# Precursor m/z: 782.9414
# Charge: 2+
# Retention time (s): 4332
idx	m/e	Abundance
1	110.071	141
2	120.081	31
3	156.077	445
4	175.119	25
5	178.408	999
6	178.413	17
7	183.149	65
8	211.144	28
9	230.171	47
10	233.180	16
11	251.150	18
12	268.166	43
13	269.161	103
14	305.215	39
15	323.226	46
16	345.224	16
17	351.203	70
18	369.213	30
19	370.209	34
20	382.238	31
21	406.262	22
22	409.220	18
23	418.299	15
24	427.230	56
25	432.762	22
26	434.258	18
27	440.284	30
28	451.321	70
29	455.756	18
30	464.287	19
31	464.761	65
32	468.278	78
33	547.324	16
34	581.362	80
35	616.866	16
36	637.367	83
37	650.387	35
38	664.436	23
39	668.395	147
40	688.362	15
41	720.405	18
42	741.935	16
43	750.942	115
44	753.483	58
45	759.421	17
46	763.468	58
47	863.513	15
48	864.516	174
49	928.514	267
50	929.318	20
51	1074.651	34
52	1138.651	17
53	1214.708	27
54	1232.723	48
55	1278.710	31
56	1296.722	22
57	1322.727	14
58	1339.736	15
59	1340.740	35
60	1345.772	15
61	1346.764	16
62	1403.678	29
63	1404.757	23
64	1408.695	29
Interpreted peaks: 156.077 is y1 +H, 269.161 is y2 +I, 370.209 is y3 +T, 427.230 is y4 +G, 637.367 is y6 +PL, 468.278 is b1 +(tmtpro)-Y, 581.362 is b2 +L, 668.395 is b3 +S, 928.514 is b5 +IM(ox), 1138.651 is b7 +PL, 1296.722 is b9 +GT, 251.150 is y2-H2O, 409.220 is y4-H2O, 720.405 is y7-CH4SO, 650.387 is b3-H2O, 763.468 is b4-H2O, 864.516 is b5-CH4SO, 1074.651 is b7-CH4SO, 1232.723 is b9-CH4SO, 1278.710 is b9-H2O, 440.284 is a1, 750.942 is precursor-CH4SO++, 268.166 is int. PLG, 369.213 is int. PLGT, 110.071 is H immonium, 305.215 is tag ion
Candidate sequences:
- (tmtpro)-YLSIM(ox)PLGTIH - confident
Mods: a TMTpro tag on the N-terminus and oxidation on M5
Elemental formula: C66[13C]7H118N14[15N]2O19S
Cleavages seen: 8 of 10
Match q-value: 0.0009
Source protein: Oxysterol-binding protein 1 (OSBP, P22059)
Protein positions: 553-563
Organism: Homo sapiens
Neutral mass: 1563.868 Da
Cleavage: one end was not made by the enzyme

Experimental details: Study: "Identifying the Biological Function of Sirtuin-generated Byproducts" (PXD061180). The sample material stems from Homo sapiens. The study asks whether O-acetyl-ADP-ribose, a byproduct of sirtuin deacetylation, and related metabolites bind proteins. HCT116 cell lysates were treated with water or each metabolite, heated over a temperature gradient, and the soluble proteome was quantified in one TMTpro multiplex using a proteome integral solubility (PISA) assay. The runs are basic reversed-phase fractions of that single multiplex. Protein cleavage by trypsin. MS instrument: Orbitrap Fusion Lumos | fragmentation: HCD.